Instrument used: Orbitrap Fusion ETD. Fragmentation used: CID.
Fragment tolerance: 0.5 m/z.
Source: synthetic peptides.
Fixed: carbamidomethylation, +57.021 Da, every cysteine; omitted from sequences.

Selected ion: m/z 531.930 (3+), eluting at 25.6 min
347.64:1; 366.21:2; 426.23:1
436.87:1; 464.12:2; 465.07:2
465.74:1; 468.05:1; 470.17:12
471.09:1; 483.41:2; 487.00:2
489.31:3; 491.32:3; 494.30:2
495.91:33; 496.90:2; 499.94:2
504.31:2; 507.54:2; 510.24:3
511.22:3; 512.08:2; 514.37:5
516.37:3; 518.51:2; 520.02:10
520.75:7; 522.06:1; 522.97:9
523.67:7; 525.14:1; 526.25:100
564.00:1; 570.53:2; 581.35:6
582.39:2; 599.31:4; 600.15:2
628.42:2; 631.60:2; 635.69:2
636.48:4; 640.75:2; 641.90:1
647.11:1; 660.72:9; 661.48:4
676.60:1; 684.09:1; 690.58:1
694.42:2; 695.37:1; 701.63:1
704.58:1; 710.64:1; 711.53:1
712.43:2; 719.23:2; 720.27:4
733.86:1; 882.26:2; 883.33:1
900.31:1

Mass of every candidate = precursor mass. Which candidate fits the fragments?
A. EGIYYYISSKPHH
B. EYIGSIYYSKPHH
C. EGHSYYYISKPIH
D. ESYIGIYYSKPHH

Answer: C

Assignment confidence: high, 99%
What each peak is:
* 526.25 = precursor-H2O^3
* 470.17 = y11^3
* 581.35 = y5
* 694.42 = y6
* 582.39 = y5 isotope